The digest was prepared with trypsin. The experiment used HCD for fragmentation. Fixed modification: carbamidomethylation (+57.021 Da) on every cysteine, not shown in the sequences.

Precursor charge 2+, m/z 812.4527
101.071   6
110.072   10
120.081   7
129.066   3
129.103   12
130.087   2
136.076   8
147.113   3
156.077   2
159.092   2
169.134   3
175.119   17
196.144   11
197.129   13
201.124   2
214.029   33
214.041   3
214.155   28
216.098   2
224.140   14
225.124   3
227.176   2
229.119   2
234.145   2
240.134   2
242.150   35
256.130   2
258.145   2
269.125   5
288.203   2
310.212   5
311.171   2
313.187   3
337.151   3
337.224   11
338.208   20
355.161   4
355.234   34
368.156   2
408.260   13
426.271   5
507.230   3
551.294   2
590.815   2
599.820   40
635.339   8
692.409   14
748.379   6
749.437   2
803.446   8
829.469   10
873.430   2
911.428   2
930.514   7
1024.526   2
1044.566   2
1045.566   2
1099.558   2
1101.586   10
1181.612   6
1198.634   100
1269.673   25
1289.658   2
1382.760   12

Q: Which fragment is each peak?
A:
  175.119 y1
  288.203 y2
  692.409 y6
  829.469 y7
  930.514 y8
  1044.566 y9
  1101.586 y10
  551.294 y10^2
  1198.634 y11
  599.820 y11^2
  1269.673 y12
  635.339 y12^2
  1382.760 y13
  242.150 b2
  355.234 b3
  426.271 b4
  1181.612 y11-NH3
  590.815 y11-H2O^2
  224.140 b2-H2O
  225.124 b2-NH3
  337.224 b3-H2O
  338.208 b3-NH3
  408.260 b4-H2O
  101.071 a1
  214.155 a2
  803.446 prec-H2O^2
  216.098 int NT
  227.176 int LL
  269.125 int PGN
  507.230 int PGNTH
  110.072 immonium H
  120.081 immonium F

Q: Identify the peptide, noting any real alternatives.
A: QLLAPGNTHGSFLIR - high, 99%

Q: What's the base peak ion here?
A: The identity of the m/z 1198.634 peak is y11: the last 11 residues (PGNTHGSFLIR), charge 1+.

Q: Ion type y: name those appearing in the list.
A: y1, y2, y6, y7, y8, y9, y10, y11, y12 and y13.

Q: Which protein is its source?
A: Tyrosine-protein kinase Lck (LCK, P06239, Homo sapiens), residues 140 to 154.

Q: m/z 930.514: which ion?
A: m/z 930.514 is due to y8, that is, the last 8 residues (THGSFLIR), charge 1+.